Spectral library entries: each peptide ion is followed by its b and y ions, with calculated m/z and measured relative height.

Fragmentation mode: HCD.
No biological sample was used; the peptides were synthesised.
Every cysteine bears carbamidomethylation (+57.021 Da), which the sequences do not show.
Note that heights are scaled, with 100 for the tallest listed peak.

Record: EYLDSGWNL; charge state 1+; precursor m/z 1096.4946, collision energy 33
246.145 Th, 42 <y2>
293.113 Th, 100 <b2>
432.224 Th, 13 <y3>
521.224 Th, 20 <b4>
665.278 Th, 26 <b6>
851.357 Th, 20 <b7>

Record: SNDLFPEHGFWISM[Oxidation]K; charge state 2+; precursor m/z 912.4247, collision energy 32
147.113 Th, 5 <y1>
202.082 Th, 14 <b2>
294.148 Th, 6 <y2>
317.109 Th, 100 <b3>
381.180 Th, 19 <y3>
430.193 Th, 22 <b4>
494.264 Th, 4 <y4>
511.250 Th, 6 <y8^2>
577.262 Th, 6 <b5>
624.298 Th, 10 <y10^2>
680.344 Th, 5 <y5>
697.832 Th, 5 <y11^2>
803.357 Th, 1 <b7>
811.887 Th, 1 <y13^2>
827.412 Th, 1 <y6>
884.433 Th, 8 <y7>
940.416 Th, 3 <b8>
997.437 Th, 3 <b9>
1021.492 Th, 7 <y8>
1144.506 Th, 4 <b10>
1150.535 Th, 2 <y9>
1247.588 Th, 26 <y10>
1394.656 Th, 5 <y11>
1443.669 Th, 4 <b12>

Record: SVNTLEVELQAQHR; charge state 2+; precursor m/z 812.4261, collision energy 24
175.119 Th, 22 <y1>
187.108 Th, 8 <b2>
301.151 Th, 10 <b3>
312.178 Th, 23 <y2>
402.198 Th, 28 <b4>
440.236 Th, 20 <y3>
490.767 Th, 2 <y8^2>
511.274 Th, 37 <y4>
515.282 Th, 17 <b5>
555.289 Th, 6 <y9^2>
611.831 Th, 12 <y10^2>
639.332 Th, 38 <y5>
644.325 Th, 20 <b6>
662.354 Th, 19 <y11^2>
719.376 Th, 70 <y12^2>
725.370 Th, 13 <b13^2>
743.393 Th, 9 <b7>
752.416 Th, 38 <y6>
768.910 Th, 4 <y13^2>
872.436 Th, 10 <b8>
881.459 Th, 65 <y7>
980.527 Th, 68 <y8>
985.520 Th, 6 <b9>
1109.570 Th, 100 <y9>
1113.579 Th, 4 <b10>
1184.616 Th, 6 <b11>
1222.654 Th, 27 <y10>
1312.674 Th, 3 <b12>
1323.702 Th, 12 <y11>
1437.745 Th, 7 <y12>
1449.733 Th, 7 <b13>

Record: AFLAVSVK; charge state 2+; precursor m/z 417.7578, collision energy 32
147.113 Th, 30 <y1>
219.113 Th, 54 <b2>
246.181 Th, 21 <y2>
308.705 Th, 2 <y6^2>
332.197 Th, 11 <b3>
333.213 Th, 53 <y3>
382.239 Th, 1 <y7^2>
403.234 Th, 1 <b4>
432.282 Th, 32 <y4>
503.319 Th, 78 <y5>
616.403 Th, 100 <y6>
763.471 Th, 8 <y7>

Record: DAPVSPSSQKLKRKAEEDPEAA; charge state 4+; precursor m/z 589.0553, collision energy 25
161.092 Th, 50 <y2>
187.071 Th, 30 <b2>
284.124 Th, 7 <b3>
383.193 Th, 3 <b4>
387.187 Th, 10 <y4>
538.293 Th, 15 <y14^3>
618.002 Th, 2 <b17^3>
628.666 Th, 7 <y17^3>
656.345 Th, 1 <b18^3>
657.676 Th, 9 <y18^3>
688.695 Th, 1 <b19^3>
690.699 Th, 8 <y19^3>
723.050 Th, 100 <y20^3>
731.710 Th, 28 <b20^3>
755.389 Th, 12 <b21^3>
926.500 Th, 1 <b17^2>
942.495 Th, 12 <y17^2>
984.013 Th, 1 <b18^2>
986.011 Th, 11 <y18^2>

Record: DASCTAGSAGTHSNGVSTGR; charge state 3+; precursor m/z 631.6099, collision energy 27
187.071 Th, 30 <b2>
274.103 Th, 38 <b3>
420.220 Th, 9 <y4>
434.134 Th, 12 <b4>
536.760 Th, 12 <y11^2>
572.279 Th, 16 <y12^2>
576.310 Th, 7 <y6>
606.219 Th, 9 <b6>
615.795 Th, 21 <y13^2>
644.305 Th, 94 <y14^2>
679.824 Th, 76 <y15^2>
730.348 Th, 100 <y16^2>
777.385 Th, 8 <y8>
810.363 Th, 37 <y17^2>
831.345 Th, 12 <b18^2>
853.879 Th, 39 <y18^2>

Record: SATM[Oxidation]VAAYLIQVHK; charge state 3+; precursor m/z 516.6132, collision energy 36
147.113 Th, 43 <y1>
159.076 Th, 44 <b2>
260.124 Th, 10 <b3>
284.172 Th, 79 <y2>
312.695 Th, 5 <y5^2>
369.237 Th, 3 <y6^2>
383.240 Th, 35 <y3>
407.159 Th, 3 <b4>
450.769 Th, 3 <y7^2>
486.287 Th, 5 <y8^2>
506.228 Th, 14 <b5>
511.299 Th, 52 <y4>
521.806 Th, 11 <y9^2>
577.265 Th, 4 <b6>
624.383 Th, 100 <y5>
737.467 Th, 48 <y6>
900.530 Th, 26 <y7>
971.567 Th, 27 <y8>
1042.604 Th, 28 <y9>
1141.673 Th, 11 <y10>

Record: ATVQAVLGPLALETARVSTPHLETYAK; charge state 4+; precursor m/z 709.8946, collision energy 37
147.113 Th, 29 <y1>
173.092 Th, 26 <b2>
218.150 Th, 15 <y2>
381.213 Th, 16 <y3>
431.227 Th, 11 <y7^2>
471.256 Th, 16 <b5>
482.261 Th, 41 <y4>
570.325 Th, 14 <b6>
611.304 Th, 29 <y5>
699.716 Th, 18 <y19^3>
701.378 Th, 18 <y12^2>
724.388 Th, 23 <y6>
787.420 Th, 24 <y14^2>
851.942 Th, 40 <y15^2>
908.484 Th, 75 <y16^2>
944.002 Th, 100 <y17^2>
958.499 Th, 24 <y8>
1000.544 Th, 39 <y18^2>
1049.071 Th, 28 <y19^2>
1077.581 Th, 63 <y20^2>
1134.123 Th, 21 <y21^2>
1183.658 Th, 12 <y22^2>

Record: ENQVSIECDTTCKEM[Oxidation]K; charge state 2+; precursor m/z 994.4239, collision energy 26
294.148 Th, 18 <y2>
372.151 Th, 92 <b3>
471.220 Th, 64 <b4>
759.318 Th, 42 <y12^2>
808.852 Th, 22 <y13^2>
872.881 Th, 20 <y14^2>
913.412 Th, 19 <y7>
929.903 Th, 18 <y15^2>
1028.439 Th, 17 <y8>
1188.469 Th, 50 <y9>
1317.512 Th, 100 <y10>
1517.628 Th, 62 <y12>

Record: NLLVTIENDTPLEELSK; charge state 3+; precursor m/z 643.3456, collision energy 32
147.113 Th, 6 <y1>
228.134 Th, 50 <b2>
234.145 Th, 6 <y2>
341.218 Th, 57 <b3>
347.229 Th, 4 <y3>
408.229 Th, 40 <y7^2>
440.287 Th, 12 <b4>
458.753 Th, 7 <y8^2>
476.271 Th, 12 <y4>
541.334 Th, 9 <b5>
605.314 Th, 14 <y5>
637.809 Th, 2 <y11^2>
654.419 Th, 3 <b6>
718.398 Th, 11 <y6>
815.451 Th, 100 <y7>
916.499 Th, 16 <y8>
1012.531 Th, 4 <b9>
1031.526 Th, 9 <y9>
1145.568 Th, 17 <y10>
1274.611 Th, 15 <y11>
1488.743 Th, 3 <y13>

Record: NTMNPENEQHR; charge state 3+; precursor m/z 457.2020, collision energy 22
175.119 Th, 3 <y1>
216.098 Th, 29 <b2>
220.622 Th, 1 <y3^2>
312.178 Th, 3 <y2>
342.165 Th, 5 <y5^2>
347.138 Th, 4 <b3>
406.686 Th, 1 <y6^2>
440.236 Th, 5 <y3>
455.212 Th, 87 <y7^2>
461.181 Th, 3 <b4>
512.234 Th, 64 <y8^2>
558.234 Th, 1 <b5>
577.754 Th, 100 <y9^2>
628.278 Th, 27 <y10^2>
683.322 Th, 11 <y5>
812.365 Th, 1 <y6>
909.417 Th, 15 <y7>